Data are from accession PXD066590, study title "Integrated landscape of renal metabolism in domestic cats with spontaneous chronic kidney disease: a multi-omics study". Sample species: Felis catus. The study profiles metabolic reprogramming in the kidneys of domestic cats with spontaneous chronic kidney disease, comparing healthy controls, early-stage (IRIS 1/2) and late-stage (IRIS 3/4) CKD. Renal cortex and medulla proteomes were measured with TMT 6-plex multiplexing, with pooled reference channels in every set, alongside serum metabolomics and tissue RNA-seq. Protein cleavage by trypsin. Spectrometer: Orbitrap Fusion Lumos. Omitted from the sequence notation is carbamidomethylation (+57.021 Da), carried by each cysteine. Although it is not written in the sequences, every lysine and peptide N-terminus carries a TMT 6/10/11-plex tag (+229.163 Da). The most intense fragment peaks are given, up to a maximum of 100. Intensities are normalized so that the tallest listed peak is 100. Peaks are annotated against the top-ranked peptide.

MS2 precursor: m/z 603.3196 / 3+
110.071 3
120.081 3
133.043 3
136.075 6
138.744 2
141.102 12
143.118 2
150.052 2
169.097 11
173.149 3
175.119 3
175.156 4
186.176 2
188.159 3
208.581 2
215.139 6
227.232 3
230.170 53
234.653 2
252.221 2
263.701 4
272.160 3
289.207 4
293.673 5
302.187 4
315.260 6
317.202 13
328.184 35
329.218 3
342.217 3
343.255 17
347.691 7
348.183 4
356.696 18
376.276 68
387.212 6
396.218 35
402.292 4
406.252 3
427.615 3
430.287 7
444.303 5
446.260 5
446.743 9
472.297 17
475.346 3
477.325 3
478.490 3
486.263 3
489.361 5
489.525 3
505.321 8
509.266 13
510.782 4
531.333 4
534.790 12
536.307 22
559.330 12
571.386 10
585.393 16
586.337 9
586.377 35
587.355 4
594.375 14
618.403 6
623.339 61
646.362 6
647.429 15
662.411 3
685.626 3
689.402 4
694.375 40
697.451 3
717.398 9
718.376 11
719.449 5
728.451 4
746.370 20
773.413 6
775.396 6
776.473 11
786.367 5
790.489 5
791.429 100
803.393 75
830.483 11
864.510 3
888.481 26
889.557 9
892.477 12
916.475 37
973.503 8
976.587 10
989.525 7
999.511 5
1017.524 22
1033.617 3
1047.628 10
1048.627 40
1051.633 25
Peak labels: 791.429 = y5, 803.393 = b5, 376.276 = y1, 623.339 = y3, 230.170 = tag ion, 694.375 = y4, 916.475 = b6, 396.218 = y5(2+), 888.481 = a6, 536.307 = y2, 1017.524 = b7, 746.370 = b4, 472.297 = b2, 343.255 = b1, 892.477 = y6, 141.102 = int(PA-28), 169.097 = int(PA), 718.376 = a4, 446.743 = y6(2+), 586.337 = b3, 347.691 = y4(2+), 989.525 = a7, 215.139 = int(LT), 315.260 = a1, 387.212 = y5-18(2+), 773.413 = y5-18, 775.396 = a5, 999.511 = b7-18, 444.303 = a2, 786.367 = b5-17, 133.043 = immonium C(cam), 272.160 = int(GLT)
Peptide: LENCGLTPASCK (confidence 99%)
Molecular formula: C70[13C]8H132N18[15N]2O24S2
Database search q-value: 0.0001
Protein: Ribonuclease inhibitor (RNH1, A0ABI7W5Q9)
Protein positions: 244-255